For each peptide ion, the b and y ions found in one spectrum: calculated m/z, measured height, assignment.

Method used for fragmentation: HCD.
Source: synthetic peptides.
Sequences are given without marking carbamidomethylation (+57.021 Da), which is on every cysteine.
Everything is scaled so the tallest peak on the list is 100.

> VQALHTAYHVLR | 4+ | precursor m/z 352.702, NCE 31
(175.119 m/z, 54) = y1,
(228.134 m/z, 19) = b2,
(253.482 m/z, 2) = y6^3,
(262.669 m/z, 51) = y4^2,
(288.203 m/z, 57) = y2,
(299.171 m/z, 5) = b3,
(325.685 m/z, 3) = b6^2,
(332.851 m/z, 89) = y8^3,
(341.179 m/z, 1) = b9^3,
(344.200 m/z, 60) = y5^2,
(370.545 m/z, 21) = y9^3,
(374.201 m/z, 3) = b10^3,
(379.719 m/z, 12) = y6^2,
(387.271 m/z, 100) = y3,
(394.224 m/z, 27) = y10^3,
(412.255 m/z, 1) = b4,
(430.243 m/z, 55) = y7^2,
(436.911 m/z, 3) = y11^3,
(442.735 m/z, 5) = b8^2,
(498.772 m/z, 35) = y8^2,
(524.330 m/z, 42) = y4,
(590.833 m/z, 5) = y10^2,
(617.341 m/z, 1) = b11^2,
(687.394 m/z, 21) = y5,
(721.399 m/z, 2) = b7,
(758.431 m/z, 11) = y6,
(859.478 m/z, 13) = y7,
(884.462 m/z, 2) = b8

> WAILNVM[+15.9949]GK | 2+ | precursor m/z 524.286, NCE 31
(147.113 m/z, 49) = y1,
(204.134 m/z, 17) = y2,
(258.124 m/z, 100) = b2,
(351.170 m/z, 27) = y3,
(371.208 m/z, 13) = b3,
(395.728 m/z, 2) = y7^2,
(450.238 m/z, 12) = y4,
(564.281 m/z, 40) = y5,
(677.365 m/z, 65) = y6,
(790.449 m/z, 56) = y7,
(844.439 m/z, 1) = b7,
(861.486 m/z, 36) = y8

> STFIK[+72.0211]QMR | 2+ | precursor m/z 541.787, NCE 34
(175.119 m/z, 46) = y1,
(189.087 m/z, 18) = b2,
(306.159 m/z, 12) = y2,
(317.671 m/z, 4) = y4^2,
(325.181 m/z, 2) = b5^2,
(336.155 m/z, 7) = b3,
(374.213 m/z, 8) = y5^2,
(434.218 m/z, 34) = y3,
(447.747 m/z, 8) = y6^2,
(449.239 m/z, 3) = b4,
(634.334 m/z, 100) = y4,
(747.418 m/z, 92) = y5,
(894.487 m/z, 86) = y6

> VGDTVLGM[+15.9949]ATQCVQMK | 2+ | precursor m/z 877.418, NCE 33
(147.113 m/z, 33) = y1,
(157.097 m/z, 18) = b2,
(272.124 m/z, 57) = b3,
(278.153 m/z, 26) = y2,
(373.172 m/z, 100) = b4,
(406.212 m/z, 35) = y3,
(472.240 m/z, 33) = b5,
(505.280 m/z, 27) = y4,
(1169.511 m/z, 19) = y10